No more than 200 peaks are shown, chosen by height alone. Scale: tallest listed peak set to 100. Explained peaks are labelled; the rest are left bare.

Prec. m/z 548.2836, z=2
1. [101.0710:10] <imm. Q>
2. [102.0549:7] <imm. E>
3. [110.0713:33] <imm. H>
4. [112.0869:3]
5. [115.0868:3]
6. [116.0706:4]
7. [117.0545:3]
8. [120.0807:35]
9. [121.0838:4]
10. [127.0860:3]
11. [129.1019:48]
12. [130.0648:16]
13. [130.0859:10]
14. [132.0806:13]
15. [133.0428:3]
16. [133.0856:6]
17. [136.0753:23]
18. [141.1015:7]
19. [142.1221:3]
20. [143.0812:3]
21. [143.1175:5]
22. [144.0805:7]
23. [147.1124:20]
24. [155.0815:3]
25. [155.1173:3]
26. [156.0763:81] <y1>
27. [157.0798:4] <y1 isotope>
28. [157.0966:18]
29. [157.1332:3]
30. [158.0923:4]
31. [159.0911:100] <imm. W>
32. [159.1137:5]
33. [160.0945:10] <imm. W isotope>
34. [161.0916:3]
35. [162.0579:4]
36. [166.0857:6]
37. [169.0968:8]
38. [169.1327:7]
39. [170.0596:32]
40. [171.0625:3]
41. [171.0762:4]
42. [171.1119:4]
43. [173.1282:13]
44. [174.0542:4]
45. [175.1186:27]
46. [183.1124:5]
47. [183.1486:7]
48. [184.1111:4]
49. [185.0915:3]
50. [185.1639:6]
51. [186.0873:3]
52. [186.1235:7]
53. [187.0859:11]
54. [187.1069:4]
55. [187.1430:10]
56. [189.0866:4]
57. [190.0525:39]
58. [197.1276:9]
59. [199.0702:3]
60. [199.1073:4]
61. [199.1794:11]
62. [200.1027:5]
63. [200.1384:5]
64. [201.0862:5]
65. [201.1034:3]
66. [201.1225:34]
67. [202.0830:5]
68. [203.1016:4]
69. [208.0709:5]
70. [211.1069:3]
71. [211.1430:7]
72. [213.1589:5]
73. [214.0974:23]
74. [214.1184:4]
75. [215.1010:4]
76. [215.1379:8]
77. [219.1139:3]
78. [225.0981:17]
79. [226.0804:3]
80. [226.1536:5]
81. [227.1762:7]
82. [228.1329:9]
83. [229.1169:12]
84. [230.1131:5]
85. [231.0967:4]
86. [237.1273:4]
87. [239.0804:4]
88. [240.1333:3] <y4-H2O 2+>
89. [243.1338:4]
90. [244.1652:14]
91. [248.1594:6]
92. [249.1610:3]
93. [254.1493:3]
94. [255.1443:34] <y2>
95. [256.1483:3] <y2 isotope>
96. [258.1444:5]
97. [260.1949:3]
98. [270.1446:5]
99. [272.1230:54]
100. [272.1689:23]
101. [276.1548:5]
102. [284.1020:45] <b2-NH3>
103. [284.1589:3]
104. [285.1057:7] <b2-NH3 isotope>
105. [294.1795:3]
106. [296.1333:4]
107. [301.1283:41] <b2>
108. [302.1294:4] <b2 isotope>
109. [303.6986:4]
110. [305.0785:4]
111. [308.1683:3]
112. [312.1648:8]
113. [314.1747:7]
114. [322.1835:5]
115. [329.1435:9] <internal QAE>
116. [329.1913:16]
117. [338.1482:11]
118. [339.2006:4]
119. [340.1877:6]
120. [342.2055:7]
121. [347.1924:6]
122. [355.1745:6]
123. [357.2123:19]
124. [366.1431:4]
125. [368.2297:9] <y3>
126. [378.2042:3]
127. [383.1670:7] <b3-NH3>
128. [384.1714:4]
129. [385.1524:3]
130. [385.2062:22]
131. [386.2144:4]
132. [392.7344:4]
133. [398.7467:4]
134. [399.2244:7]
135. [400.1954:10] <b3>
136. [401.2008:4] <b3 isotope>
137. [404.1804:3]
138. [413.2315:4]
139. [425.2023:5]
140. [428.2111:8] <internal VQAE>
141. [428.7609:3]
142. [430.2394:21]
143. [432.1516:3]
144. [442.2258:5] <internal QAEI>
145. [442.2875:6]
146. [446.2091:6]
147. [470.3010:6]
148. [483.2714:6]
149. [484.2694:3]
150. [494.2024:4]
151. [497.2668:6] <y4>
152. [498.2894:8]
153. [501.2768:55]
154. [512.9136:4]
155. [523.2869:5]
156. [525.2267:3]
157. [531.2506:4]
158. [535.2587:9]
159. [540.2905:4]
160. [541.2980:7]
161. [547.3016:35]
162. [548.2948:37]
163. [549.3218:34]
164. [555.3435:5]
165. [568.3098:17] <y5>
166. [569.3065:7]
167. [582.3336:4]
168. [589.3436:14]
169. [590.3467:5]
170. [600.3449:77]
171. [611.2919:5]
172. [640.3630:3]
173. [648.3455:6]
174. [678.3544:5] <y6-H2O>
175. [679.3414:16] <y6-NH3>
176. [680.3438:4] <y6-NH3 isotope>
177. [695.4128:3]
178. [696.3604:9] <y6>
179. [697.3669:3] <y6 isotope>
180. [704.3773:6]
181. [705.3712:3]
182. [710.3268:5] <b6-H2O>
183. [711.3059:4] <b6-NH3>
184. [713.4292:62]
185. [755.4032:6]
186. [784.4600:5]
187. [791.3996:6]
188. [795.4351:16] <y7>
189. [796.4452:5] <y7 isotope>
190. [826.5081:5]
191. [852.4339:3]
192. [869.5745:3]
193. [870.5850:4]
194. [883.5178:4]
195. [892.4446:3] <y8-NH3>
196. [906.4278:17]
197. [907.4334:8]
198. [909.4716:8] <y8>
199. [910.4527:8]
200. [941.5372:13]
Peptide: WNVQAEIVH (confidence 0.99)
Modifications: none
Formula: C50H74N14O14
Calculated mass: 1094.5509 Da
Share of listed intensity explained: 26%
Termini: one end was not made by the enzyme
Stretches of unproven order: none

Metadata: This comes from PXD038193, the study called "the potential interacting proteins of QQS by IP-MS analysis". The sample originates from Arabidopsis thaliana. The study looks for proteins that interact with QQS in Arabidopsis anthers at flower stages 12-15. Anthers from plants overexpressing tagged QQS (35S:QQS-Flag or 35S:QQS-GFP) and from wild type were immunoprecipitated with anti-FLAG or anti-GFP and analysed by MS. Wild type serves as the background control for each tag. Sample conditions: material: anthers; time: flower stage 12-15; genotype: wild type; extract: anti-FLAG immunoprecipitation. The peptides come from proteins digested with trypsin. Peptides were fragmented with HCD and the spectra were recorded on LTQ.